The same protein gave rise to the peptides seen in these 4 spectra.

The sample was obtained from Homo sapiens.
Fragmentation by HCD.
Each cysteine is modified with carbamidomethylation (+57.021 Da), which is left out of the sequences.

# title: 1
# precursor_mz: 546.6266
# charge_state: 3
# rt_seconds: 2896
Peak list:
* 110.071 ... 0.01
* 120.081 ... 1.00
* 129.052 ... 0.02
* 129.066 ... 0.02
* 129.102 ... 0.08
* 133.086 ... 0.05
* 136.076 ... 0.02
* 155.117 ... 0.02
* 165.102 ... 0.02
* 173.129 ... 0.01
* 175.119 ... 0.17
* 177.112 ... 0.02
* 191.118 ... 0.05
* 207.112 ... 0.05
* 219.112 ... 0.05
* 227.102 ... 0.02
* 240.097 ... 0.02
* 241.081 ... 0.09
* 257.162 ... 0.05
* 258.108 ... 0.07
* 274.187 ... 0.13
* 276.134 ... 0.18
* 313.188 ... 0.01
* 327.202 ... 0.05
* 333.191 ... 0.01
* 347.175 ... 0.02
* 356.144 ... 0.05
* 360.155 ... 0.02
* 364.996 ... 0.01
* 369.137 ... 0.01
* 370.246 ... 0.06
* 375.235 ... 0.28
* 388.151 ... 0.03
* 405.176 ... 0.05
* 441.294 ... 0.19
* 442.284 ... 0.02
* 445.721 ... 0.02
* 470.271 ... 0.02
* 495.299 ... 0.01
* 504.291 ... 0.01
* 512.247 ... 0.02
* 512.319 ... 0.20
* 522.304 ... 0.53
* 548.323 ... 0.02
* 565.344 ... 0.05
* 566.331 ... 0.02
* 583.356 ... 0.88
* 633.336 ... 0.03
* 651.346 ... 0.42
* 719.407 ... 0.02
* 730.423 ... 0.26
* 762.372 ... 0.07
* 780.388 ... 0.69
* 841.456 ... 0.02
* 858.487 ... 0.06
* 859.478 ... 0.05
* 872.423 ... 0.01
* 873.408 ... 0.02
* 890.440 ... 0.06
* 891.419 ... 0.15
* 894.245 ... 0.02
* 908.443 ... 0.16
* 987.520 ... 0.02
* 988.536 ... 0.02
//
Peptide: KQLAAAFQEEFTVR, firm
Assignments:
120.08,b2-H2O++
175.12,y1
177.11,b3-NH3++
191.12,internal AF-CO
219.11,internal AF
240.10,internal QE-H2O
257.16,b2
258.11,internal QE
274.19,y2
276.13,internal FQ
313.19,internal QLA
327.20,internal LAAA
370.25,b3
375.24,y3
405.18,internal FQE
445.72,y7-H2O++
504.29,y4-H2O
512.32,b5
522.30,y4
565.34,b6-H2O
566.33,b6-NH3
583.36,b6
633.34,y5-H2O
651.35,y5
730.42,b7
762.37,y6-H2O
780.39,y6
841.46,b8-NH3
858.49,b8
890.44,y7-H2O
891.42,y7-NH3
908.44,y7
987.52,b9

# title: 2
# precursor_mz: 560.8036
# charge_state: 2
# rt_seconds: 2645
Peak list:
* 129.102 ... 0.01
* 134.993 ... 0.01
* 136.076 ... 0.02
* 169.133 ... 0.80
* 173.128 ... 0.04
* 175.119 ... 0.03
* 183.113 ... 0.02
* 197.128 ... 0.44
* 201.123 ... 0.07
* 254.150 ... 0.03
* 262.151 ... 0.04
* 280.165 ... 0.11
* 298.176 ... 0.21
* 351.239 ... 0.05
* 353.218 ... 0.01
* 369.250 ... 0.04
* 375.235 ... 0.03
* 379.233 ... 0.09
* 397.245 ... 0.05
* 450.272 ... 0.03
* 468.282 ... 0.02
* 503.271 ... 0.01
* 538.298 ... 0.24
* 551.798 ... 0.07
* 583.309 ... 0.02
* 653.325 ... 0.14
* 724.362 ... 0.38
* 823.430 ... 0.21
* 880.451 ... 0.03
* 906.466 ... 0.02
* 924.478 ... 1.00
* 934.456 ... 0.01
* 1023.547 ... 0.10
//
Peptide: PVTVADYISR, firm
Assignments:
136.08,immonium Y
169.13,a2
173.13,internal VT-CO
175.12,y1
183.11,internal VT-H2O
197.13,b2
201.12,internal VT
262.15,y2
280.17,b3-H2O
298.18,b3
369.25,a4
375.24,y3
379.23,b4-H2O
397.25,b4
450.27,b5-H2O
468.28,b5
503.27,y9-H2O++
538.30,y4
551.80,parent-H2O++
583.31,b6
653.33,y5
724.36,y6
823.43,y7
906.47,y8-H2O
924.48,y8
1023.55,y9

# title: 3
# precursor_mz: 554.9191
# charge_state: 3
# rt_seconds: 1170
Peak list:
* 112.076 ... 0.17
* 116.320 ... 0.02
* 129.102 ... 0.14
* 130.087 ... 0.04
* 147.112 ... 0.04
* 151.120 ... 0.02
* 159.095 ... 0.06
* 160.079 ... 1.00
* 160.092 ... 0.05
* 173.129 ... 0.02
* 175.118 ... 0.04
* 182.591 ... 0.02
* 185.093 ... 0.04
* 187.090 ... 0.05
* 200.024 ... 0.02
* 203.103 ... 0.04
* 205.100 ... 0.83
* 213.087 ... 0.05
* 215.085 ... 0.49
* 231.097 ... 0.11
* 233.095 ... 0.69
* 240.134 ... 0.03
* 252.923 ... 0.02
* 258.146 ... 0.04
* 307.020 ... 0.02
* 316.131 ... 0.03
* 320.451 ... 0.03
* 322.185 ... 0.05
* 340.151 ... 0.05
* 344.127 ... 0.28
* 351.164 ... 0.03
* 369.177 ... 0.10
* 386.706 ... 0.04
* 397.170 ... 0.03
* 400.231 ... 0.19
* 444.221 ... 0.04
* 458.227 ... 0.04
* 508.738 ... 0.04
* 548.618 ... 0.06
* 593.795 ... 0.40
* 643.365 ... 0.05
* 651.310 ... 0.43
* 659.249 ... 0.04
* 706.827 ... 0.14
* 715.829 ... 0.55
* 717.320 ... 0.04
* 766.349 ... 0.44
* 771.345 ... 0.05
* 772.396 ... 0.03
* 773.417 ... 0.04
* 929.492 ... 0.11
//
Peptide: MTEN[+0.9840]GLEDESRPQR, firm
Assignments:
175.12,y1
203.10,internal TE-CO
205.10,a2
213.09,internal TE-H2O
215.09,b2-H2O
231.10,internal TE
233.10,b2
322.19,y5++
344.13,b3-H2O
386.71,y6++
400.23,y3
444.22,y7++
508.74,y8++
593.80,y10++
643.37,y5
651.31,y11++
706.83,y12-H2O++
715.83,y12++
766.35,y13++
772.40,y6

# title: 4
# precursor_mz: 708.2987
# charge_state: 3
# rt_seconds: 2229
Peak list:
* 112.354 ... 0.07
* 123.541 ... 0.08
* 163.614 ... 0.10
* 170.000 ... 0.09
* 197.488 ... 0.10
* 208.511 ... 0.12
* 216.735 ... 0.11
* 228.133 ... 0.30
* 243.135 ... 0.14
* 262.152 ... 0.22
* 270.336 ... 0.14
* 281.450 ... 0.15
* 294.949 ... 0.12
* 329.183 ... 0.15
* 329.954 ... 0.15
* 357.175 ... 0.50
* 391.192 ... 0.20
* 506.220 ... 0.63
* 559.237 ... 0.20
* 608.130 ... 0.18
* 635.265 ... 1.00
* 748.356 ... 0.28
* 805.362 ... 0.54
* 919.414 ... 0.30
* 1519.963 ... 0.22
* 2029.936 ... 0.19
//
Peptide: GGLESDGPNM[+15.9949]TENGLEDESR, firm
Assignments:
228.13,b3
243.14,internal LE
262.15,y2
329.18,a4
357.18,b4
391.19,y3
506.22,y4
559.24,b6
635.27,y5
748.36,y6
805.36,y7
919.41,y8

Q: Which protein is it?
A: RNA-binding protein FXR2 (FXR2, P51116).

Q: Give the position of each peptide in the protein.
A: KQLAAAFQEEFTVR (223-236), GGLESDGPNMTENGLEDESR (562-581), MTENGLEDESRPQR (571-584), PVTVADYISR (608-617).

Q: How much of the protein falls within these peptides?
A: Covered: 47 of 673 residues = 7%.